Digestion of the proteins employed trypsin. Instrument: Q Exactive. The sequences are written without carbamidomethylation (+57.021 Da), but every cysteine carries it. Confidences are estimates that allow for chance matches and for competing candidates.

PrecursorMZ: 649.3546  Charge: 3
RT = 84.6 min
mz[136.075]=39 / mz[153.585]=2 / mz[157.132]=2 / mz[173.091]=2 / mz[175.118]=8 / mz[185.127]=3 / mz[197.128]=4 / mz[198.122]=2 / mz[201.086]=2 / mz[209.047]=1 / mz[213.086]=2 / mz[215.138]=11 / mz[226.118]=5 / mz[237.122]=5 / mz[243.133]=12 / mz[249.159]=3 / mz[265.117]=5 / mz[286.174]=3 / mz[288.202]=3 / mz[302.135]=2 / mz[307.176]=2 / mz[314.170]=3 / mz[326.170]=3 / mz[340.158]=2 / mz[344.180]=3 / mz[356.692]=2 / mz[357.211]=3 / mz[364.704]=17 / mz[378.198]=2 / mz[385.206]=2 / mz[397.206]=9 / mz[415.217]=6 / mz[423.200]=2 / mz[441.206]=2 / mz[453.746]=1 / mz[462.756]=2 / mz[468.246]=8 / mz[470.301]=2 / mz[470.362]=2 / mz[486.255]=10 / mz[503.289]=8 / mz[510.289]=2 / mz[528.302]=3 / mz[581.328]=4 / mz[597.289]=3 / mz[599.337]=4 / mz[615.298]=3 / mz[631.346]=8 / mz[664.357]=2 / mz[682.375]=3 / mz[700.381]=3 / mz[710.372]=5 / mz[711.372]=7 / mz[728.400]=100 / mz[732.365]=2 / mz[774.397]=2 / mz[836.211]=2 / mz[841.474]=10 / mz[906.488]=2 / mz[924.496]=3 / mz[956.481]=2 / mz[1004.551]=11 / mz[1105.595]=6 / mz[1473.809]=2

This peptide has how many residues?
Its length is 17 residues.

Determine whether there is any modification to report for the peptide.
Modifications to report: none.

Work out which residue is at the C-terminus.
Arginine, symbol R.

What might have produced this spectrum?
  IETALAEITYIPQNTIR 0.99

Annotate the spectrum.
136.075: immonium Y, 157.132: AL-CO internal, 173.091: TA internal, 175.118: y1, 185.127: AL internal, 198.122: PQ-CO internal, 201.086: AE internal, 215.138: a2, 226.118: PQ internal, 237.122: TY-CO internal, 243.133: b2, 265.117: TY internal, 286.174: TAL internal, 288.202: y2, 302.135: ETA internal, 307.176: y5-H2O 2+, 314.170: LAE internal, 326.170: b3-H2O, 340.158: PQN internal, 344.180: b3, 357.211: TALA internal, 364.704: y6 2+, 378.198: ITY internal, 385.206: ALAE internal, 397.206: b4-H2O, 415.217: b4, 441.206: PQNT internal, 503.289: y4, 510.289: b5-H2O, 528.302: b5, 581.328: b6-H2O, 599.337: b6, 631.346: y5, 710.372: b7-H2O, 711.372: y6-NH3, 728.400: y6, 924.496: b9-H2O, 1004.551: y8

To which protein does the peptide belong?
Probable transcriptional regulatory protein NITMOv2_0348 (NITMOv2_0348, A0A0K2G732), residues 191 to 207.

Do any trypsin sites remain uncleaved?
Count: 0.

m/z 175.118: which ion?
The ion at m/z 175.118 is y1, corresponding to the last residue (R), charge 1+.

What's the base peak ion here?
Assignment for m/z 728.400: y6, i.e. the last 6 residues (PQNTIR), charge 1+.